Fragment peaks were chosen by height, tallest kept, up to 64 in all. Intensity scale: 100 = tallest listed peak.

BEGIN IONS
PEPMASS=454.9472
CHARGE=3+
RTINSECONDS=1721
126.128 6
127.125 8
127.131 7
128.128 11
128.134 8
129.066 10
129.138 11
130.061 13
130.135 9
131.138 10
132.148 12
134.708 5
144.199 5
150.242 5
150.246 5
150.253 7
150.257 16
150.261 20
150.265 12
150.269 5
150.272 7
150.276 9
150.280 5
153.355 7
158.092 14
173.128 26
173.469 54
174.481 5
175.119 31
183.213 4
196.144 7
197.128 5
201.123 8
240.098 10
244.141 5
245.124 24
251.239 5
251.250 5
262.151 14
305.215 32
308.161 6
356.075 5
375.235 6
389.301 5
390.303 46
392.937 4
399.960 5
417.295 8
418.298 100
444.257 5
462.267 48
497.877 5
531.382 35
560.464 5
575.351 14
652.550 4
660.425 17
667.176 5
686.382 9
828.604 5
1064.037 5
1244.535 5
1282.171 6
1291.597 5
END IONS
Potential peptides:
1) [iTRAQ8plex]-LLEQLSISR	near certain
Formula: C53[13C]7H107N16[15N]O18
Monoisotopic mass: 1361.8185 Da
Precursor mass error: +0.9 ppm
Matched intensity: 53%
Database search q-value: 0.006
Protein match: OTU domain-containing protein 2 (OTU2, P38747)
Location: 89-97
Order not shown by the fragments: none
Fragment matches:
* 158.092 = y1-NH3+
* 173.128 = int LS-CO
* 175.119 = y1+
* 201.123 = int LS
* 244.141 = y2-H2O+
* 245.124 = y2-NH3+
* 262.151 = y2+
* 305.215 = intact tag
* 375.235 = y3+
* 390.303 = a1+
* 418.298 = b1+
* 444.257 = y4-H2O+
* 462.267 = y4+
* 531.382 = b2+
* 575.351 = y5+
* 660.425 = b3+
* 686.382 = y6-NH3+

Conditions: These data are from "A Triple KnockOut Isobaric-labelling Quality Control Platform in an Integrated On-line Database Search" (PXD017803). Source organism: Saccharomyces cerevisiae. For digestion, trypsin was used. The method of fragmentation was HCD.